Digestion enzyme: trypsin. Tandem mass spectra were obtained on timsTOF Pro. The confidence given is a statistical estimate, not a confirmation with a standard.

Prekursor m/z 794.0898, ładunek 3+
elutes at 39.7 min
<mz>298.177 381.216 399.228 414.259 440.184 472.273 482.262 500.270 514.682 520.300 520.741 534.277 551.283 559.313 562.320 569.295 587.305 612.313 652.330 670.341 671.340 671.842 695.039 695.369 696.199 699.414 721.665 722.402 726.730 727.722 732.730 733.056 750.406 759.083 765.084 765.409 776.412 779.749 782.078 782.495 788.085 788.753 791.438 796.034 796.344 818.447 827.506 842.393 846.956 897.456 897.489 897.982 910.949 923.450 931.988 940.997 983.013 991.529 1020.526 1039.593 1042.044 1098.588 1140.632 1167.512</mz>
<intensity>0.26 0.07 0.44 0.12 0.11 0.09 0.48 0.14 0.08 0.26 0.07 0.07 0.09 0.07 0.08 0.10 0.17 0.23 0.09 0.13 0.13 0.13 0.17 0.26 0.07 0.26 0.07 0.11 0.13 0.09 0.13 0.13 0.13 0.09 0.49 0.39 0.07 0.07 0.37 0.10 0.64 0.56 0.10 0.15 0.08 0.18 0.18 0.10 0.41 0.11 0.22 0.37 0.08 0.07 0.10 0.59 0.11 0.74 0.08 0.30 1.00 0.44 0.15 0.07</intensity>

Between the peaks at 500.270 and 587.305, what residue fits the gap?
The gap is 87.035, which matches serine (S), residue mass 87.032.

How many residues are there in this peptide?
The peptide is 23 residues long.

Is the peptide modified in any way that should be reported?
Negative.

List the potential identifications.
- SPLTTSTGGHSLTTPDKNVTLPR: 99%

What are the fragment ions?
- y6, 699.414
- y7, 827.506
- y7++, 414.259
- y9, 1039.593
- y9++, 520.300
- y10, 1140.632
- y15++, 818.447
- y16++, 846.956
- y17++, 897.489
- y18++, 940.997
- y19++, 991.529
- y20++, 1042.044
- y21++, 1098.588
- y21+++, 732.730
- b3, 298.177
- b4, 399.228
- b5, 500.270
- b6, 587.305
- b14++, 671.340
- y18-H2O++, 931.988
- y19-NH3++, 983.013
- b4-H2O, 381.216
- b5-H2O, 482.262
- b6-H2O, 569.295
- b7-H2O, 670.341
- a6, 559.313
- precursor-H2O+++, 788.085
- b14++ M+1, 671.842